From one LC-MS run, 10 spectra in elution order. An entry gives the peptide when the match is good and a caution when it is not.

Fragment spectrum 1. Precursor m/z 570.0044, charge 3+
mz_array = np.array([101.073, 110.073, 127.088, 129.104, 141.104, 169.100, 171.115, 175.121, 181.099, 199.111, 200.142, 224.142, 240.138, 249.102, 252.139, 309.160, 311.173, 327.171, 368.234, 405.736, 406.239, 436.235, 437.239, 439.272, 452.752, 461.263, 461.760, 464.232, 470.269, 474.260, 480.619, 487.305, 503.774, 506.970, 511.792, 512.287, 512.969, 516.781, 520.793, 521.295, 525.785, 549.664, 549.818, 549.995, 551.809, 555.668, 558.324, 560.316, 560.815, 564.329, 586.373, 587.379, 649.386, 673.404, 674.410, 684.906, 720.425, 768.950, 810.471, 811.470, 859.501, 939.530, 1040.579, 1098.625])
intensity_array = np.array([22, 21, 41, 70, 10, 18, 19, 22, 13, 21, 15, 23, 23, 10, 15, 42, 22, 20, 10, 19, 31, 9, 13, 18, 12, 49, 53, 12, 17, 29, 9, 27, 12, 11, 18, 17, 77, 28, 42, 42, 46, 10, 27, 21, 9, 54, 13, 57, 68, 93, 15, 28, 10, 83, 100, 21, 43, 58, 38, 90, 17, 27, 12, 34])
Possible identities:
* K(+43.01)PAAAKPAASVAKPTEK (prob. 25%)
* (+43.01)-KPAAAKPAASVAKPTEK (prob. 10%)
The site of the modification is ambiguous.
Identified fragments for the first candidate:
- prec-NH3^3, 564.33
- y16^3, 512.97
- y1-H2O, 129.10
- y16^2, 768.95
- y15^2, 720.43
- y11, 1098.63
- y4, 474.26
- y11^2, 549.82
- y14^2, 684.91
- y8, 859.50
- b2-NH3, 252.14
- y13^2, 649.39
- y15^3, 480.62

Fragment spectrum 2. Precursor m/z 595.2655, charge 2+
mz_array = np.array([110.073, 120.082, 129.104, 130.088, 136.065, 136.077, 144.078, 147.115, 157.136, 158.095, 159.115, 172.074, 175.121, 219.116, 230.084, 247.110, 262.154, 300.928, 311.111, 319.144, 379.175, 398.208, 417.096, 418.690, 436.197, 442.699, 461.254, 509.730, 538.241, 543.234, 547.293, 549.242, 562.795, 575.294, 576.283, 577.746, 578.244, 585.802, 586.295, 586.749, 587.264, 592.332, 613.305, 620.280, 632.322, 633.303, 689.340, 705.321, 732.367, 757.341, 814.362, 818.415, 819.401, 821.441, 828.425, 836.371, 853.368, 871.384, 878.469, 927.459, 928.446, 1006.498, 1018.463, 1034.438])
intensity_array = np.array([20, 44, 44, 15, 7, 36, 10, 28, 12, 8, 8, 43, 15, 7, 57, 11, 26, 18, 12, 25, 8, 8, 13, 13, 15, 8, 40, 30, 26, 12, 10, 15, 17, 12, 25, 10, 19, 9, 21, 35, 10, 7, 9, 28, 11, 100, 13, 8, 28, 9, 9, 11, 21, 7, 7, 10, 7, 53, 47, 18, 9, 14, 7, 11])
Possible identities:
* NGFGGHAMD(-18.01)SSK (prob. 50%)
* NGFGGHAMDS(-18.01)SK (prob. 15%)
* NGFGGHAMDSS(-18.01)K (prob. 15%)
The site of the modification is ambiguous.
Identified fragments for the first candidate:
- y9, 871.38
- y1-H2O, 129.10
- immonium F, 120.08
- b2, 172.07
- prec-NH3^2, 586.75
- y10^2, 509.73
- y6, 620.28
- y1, 147.12
- y11^2, 538.24
- b3, 319.14
- immonium H, 110.07
- y1-NH3, 130.09
- y9^2, 436.20
- y5, 549.24
- a2, 144.08
- y7, 757.34
- y8, 814.36
- y7^2, 379.18
- y10, 1018.46
- y9-H2O, 853.37

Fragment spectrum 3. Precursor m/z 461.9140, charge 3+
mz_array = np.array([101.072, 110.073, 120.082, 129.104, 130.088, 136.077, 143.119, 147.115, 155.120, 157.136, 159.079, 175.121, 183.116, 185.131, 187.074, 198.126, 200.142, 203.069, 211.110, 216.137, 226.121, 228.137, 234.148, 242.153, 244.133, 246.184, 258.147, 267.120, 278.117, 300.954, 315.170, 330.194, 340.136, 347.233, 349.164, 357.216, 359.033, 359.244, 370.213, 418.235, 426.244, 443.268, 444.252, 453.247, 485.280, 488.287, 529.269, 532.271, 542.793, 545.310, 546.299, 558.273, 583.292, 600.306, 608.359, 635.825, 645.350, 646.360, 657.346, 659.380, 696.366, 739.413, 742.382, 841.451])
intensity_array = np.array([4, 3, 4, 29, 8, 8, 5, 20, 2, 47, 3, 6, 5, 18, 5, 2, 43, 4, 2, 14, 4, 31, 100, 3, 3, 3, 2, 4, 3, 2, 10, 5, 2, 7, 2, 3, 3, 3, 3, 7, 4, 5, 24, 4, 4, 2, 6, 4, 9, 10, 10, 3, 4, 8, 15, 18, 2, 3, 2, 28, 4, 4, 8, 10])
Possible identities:
* IADDKVN(-17.03)AEQAVK (prob. 50%)
* IADDKVNAEQ(-17.03)AVK (prob. 20%)
The site of the modification is ambiguous.
Identified fragments for the first candidate:
- a2, 157.14
- y1-H2O, 129.10
- y1, 147.12
- b2, 185.13
- y12^2, 635.83
- y8, 841.45
- y10^2, 542.79
- y11^2, 600.31
- y1-NH3, 130.09
- y7, 742.38
- y9^2, 485.28
- immonium Q, 101.07
- y2, 246.18

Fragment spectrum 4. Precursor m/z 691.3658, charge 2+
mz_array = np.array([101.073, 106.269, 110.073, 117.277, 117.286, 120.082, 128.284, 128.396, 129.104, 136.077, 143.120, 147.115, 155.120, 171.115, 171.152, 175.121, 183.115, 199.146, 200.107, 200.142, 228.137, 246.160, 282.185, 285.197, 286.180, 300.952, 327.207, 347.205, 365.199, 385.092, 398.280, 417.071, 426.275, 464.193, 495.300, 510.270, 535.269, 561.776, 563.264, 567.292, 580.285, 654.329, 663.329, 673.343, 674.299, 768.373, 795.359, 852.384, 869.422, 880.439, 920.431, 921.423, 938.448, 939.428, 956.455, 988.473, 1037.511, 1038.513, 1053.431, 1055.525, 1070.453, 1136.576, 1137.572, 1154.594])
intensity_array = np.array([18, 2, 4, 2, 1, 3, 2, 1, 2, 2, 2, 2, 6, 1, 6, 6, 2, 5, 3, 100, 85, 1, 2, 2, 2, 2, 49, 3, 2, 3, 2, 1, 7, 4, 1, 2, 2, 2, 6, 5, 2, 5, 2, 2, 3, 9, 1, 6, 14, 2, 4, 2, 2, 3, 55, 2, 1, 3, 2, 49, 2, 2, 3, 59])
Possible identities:
* (+57.02)-AVVVSTNSGYTAR (prob. 70%)
Identified fragments:
- a2, 200.14
- b2, 228.14
- y11, 1154.59
- y9, 956.46
- y10, 1055.53
- b3, 327.21
- a1, 101.07
- y8, 869.42
- y7, 768.37
- b4, 426.28
- y1, 175.12
- internal VV-CO, 171.15
- internal VV, 199.15
- y6, 654.33
- y5, 567.29
- y11-NH3, 1137.57
- y9-NH3, 939.43
- y3, 347.21
- y9-H2O, 938.45
- b11, 1136.58
- immonium Y, 136.08
- y4, 510.27
- a4, 398.28
- internal VVS, 286.18
- y10-H2O, 1037.51
- b5-H2O, 495.30
- y2, 246.16

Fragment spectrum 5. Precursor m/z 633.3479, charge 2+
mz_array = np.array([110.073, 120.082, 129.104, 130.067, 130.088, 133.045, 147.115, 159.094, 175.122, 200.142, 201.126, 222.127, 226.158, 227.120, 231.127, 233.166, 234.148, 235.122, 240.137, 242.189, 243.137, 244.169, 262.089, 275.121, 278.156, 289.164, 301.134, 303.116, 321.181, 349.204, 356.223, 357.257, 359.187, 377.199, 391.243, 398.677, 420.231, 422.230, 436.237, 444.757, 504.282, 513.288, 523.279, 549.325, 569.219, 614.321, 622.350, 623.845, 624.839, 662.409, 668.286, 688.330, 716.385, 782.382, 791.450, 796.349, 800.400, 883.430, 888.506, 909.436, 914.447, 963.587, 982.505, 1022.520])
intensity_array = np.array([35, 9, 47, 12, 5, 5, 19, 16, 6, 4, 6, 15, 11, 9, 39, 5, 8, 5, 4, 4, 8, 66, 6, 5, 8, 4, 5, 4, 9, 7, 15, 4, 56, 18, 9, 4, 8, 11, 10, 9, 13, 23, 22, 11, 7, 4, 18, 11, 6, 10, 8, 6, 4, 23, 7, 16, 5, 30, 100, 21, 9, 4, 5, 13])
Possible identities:
* (+57.02)-NMEHVQIIPK (prob. 45%)
* NM(+57.02)EHVQIIPK (prob. 25%)
The site of the modification is ambiguous.
Identified fragments for the first candidate:
- y2, 244.17
- y1-H2O, 129.10
- immonium H, 110.07
- b7, 909.44
- y1, 147.12
- b6, 796.35
- b8, 1022.52
- y2-H2O, 226.16
- b5, 668.29
- b4, 569.22
- prec-NH3^2, 624.84
- y1-NH3, 130.09
- a2, 275.12
- y3, 357.26
- b6^2, 398.68
- b2, 303.12

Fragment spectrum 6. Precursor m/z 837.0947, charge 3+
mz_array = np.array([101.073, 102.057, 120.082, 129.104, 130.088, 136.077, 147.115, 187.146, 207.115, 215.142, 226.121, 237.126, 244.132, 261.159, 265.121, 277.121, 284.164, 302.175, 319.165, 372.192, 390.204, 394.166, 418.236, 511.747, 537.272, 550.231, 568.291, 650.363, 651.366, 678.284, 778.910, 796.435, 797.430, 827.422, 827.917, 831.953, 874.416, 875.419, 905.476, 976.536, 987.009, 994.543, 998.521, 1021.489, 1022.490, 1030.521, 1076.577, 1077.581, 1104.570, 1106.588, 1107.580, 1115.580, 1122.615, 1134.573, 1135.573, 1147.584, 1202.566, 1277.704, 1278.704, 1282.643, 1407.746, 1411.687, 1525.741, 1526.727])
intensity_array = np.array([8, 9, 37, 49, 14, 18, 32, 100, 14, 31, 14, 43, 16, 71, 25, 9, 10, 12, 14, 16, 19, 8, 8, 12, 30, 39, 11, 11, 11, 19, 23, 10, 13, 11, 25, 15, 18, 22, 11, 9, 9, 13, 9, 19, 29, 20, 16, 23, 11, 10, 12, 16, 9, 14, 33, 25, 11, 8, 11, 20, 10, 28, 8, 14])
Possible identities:
* TISFSYM(+15.99)AFDSSNRPVVIATSAK as its M+1 isotope (prob. 90%)
Identified fragments:
- a2, 187.15
- y1-H2O, 129.10
- immonium F, 120.08
- y1, 147.12
- b2, 215.14
- y21^2, 1147.58
- y19^2, 1030.52
- immonium Y, 136.08
- y21-CH4SO^2, 1115.58
- y16^2, 831.95
- y1-NH3, 130.09
- b3, 302.18
- y17^2, 905.48
- y15^2, 796.44
- b3-H2O, 284.16
- y19-CH4SO^2, 998.52
- y18^2, 987.01

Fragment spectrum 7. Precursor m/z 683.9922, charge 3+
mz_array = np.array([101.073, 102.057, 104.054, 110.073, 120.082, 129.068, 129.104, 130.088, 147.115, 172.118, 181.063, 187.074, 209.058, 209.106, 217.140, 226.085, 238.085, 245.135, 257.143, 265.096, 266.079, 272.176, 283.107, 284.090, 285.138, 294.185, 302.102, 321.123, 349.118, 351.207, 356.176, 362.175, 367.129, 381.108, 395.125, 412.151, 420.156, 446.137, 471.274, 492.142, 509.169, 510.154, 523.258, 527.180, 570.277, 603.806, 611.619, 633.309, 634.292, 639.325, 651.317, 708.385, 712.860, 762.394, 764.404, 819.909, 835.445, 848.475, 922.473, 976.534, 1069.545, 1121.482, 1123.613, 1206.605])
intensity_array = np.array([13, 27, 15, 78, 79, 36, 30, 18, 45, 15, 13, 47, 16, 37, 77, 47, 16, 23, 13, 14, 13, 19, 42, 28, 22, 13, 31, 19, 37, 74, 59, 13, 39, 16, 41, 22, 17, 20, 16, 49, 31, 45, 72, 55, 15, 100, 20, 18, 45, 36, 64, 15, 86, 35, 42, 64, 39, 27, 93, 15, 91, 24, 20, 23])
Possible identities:
* E(-18.01)NGEDVFAHFSAIQGDGFK (prob. 85%)
Identified fragments:
- y11^2, 603.81
- y9, 922.47
- y10, 1069.55
- y13^2, 712.86
- immonium F, 120.08
- immonium H, 110.07
- y3, 351.21
- y5, 523.26
- y15^2, 819.91
- y6, 651.32
- internal FAH, 356.18
- b5, 527.18
- internal GE, 187.07
- b2, 226.09
- y6-NH3, 634.29
- y1, 147.12
- b5-NH3, 510.15
- y7, 764.40
- b3, 283.11
- b4-NH3, 395.13
- y8, 835.45
- internal AH, 209.11
- y12^2, 639.33
- y14^2, 762.39
- internal GED, 302.10
- b5-H2O, 509.17
- y1-H2O, 129.10
- internal GED-H2O, 284.09
- immonium E, 102.06
- y11, 1206.61
- internal HF, 285.14
- b4, 412.15
- y1-NH3, 130.09
- y6-H2O, 633.31
- b2-NH3, 209.06
- b3-H2O, 265.10
- internal HF-CO, 257.14
- y2, 294.19
- internal DVF, 362.18
- immonium Q, 101.07
- b3-NH3, 266.08

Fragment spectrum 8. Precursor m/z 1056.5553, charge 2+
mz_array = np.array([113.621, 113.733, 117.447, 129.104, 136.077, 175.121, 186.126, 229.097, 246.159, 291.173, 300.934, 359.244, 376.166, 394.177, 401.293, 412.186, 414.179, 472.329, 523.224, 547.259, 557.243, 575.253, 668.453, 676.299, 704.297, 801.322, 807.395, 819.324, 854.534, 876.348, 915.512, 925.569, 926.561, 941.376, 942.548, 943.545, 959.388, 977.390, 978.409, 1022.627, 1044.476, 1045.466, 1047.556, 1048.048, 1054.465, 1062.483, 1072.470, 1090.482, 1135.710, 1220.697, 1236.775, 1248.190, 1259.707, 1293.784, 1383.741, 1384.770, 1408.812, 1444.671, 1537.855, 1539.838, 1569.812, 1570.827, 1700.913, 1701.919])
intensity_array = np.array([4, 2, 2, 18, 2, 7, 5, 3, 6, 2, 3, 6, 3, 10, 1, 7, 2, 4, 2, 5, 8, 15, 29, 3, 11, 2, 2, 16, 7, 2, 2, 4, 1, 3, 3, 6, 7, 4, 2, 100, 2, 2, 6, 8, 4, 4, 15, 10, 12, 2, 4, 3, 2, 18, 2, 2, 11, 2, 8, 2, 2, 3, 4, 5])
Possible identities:
* EN(-17.03)GKYEDGTIPAWPVIIAR (prob. 70%)
Identified fragments:
- y9, 1022.63
- y6, 668.45
- y12, 1293.78
- b7, 819.32
- b10-H2O, 1072.47
- b5, 575.25
- y10, 1135.71
- b6, 704.30
- y13, 1408.81
- b10, 1090.48
- b4-H2O, 394.18
- y14, 1537.86
- prec-NH3^2, 1048.05
- b5-H2O, 557.24
- b4, 412.19
- y1, 175.12
- b9-H2O, 959.39
- y7, 854.53
- prec-H2O^2, 1047.56
- y3, 359.24
- y2, 246.16
- y15 iso1, 1701.92
- a5, 547.26
- internal GK, 186.13
- y15, 1700.91
- a10, 1062.48
- y8, 925.57
- b9, 977.39
- y4, 472.33
- a6, 676.30
- b8, 876.35
- immonium Y, 136.08

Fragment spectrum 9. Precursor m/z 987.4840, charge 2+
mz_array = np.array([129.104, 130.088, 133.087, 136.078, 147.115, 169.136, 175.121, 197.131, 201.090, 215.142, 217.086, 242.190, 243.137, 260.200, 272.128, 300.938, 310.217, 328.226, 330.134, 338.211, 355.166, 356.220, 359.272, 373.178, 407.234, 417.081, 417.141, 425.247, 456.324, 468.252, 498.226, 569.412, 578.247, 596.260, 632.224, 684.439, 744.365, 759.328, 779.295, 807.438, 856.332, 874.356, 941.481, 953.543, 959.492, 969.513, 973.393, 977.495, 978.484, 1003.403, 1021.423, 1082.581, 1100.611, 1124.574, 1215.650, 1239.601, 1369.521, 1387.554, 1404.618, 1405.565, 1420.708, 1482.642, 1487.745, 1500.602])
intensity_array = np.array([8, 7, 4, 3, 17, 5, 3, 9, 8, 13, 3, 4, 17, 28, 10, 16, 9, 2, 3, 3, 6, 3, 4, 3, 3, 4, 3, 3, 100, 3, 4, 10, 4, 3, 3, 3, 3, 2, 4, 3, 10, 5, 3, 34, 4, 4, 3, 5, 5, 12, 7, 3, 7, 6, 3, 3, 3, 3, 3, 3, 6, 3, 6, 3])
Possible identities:
* ELLSEYDFPGDDIPVLK, carrying an aluminium ion in place of three protons (+23.958 Da) at an undetermined site (prob. 90%)
Identified fragments:
- y4, 456.32
- y9, 953.54
- y2, 260.20
- b2, 243.14
- y1, 147.12
- a2, 215.14
- b8-H2O, 1003.40
- y5, 569.41
- b7-H2O, 856.33
- internal PV, 197.13
- internal IPV, 310.22
- y1-H2O, 129.10
- b8, 1021.42
- y1-NH3, 130.09
- y10, 1100.61
- b7, 874.36
- internal PV-CO, 169.14
- prec-H2O^2, 978.48
- b5-H2O, 578.25
- y3, 359.27
- internal PGDDI, 498.23
- y2-H2O, 242.19
- y11, 1215.65
- b3-H2O, 338.21
- y6, 684.44
- b5, 596.26
- b12, 1405.57
- b12-H2O, 1387.55
- b3, 356.22
- b4-H2O, 425.25
- immonium Y, 136.08
- b6, 759.33
- a3, 328.23

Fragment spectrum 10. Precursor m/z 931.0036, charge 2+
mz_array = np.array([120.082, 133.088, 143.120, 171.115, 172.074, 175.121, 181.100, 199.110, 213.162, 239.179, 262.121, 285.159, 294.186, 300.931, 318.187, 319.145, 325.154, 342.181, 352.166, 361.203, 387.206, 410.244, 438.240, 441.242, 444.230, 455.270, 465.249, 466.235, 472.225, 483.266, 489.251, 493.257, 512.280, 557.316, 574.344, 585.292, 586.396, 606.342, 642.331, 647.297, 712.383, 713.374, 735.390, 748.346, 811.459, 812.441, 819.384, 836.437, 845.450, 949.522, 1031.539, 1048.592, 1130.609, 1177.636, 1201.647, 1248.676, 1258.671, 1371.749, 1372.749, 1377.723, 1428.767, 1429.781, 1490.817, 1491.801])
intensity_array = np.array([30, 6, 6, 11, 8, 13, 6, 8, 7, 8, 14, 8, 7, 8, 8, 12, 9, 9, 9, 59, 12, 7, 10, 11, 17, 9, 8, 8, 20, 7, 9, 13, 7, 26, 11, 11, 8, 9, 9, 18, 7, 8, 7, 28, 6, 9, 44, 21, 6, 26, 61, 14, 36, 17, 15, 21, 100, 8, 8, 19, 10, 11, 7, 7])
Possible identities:
* GLFNGIGAVVLATGNDWR as its M+1 isotope (prob. 99%)
Identified fragments:
- y12, 1258.67
- y9, 1031.54
- y2, 361.20
- y7, 819.38
- y10, 1130.61
- immonium F, 120.08
- y6, 748.35
- y16-H2O^2, 836.44
- b5-NH3, 472.23
- y5, 647.30
- y11, 1201.65
- internal FN, 262.12
- y1, 175.12
- internal FNG, 319.15
- b2, 171.12
- y14 iso1, 1429.78
- y14, 1428.77
- b7-NH3, 642.33
- b5, 489.25
- b9-NH3, 812.44
- internal NGIG, 342.18
- b8-NH3, 713.37
- y13 iso1, 1372.75
- b3, 318.19
- y13, 1371.75
- internal NGI, 285.16
- internal NG, 172.07
- internal VL, 213.16
- b8-H2O, 712.38
- b9-H2O, 811.46
- a2, 143.12
- y16^2, 845.45

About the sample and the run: Sample details: material: bacterial cells; medium: meat simulation medium; time: exponential growth phase. The proteins were cleaved with trypsin. Precursors were fragmented using HCD; instrument: Q Exactive HF-X.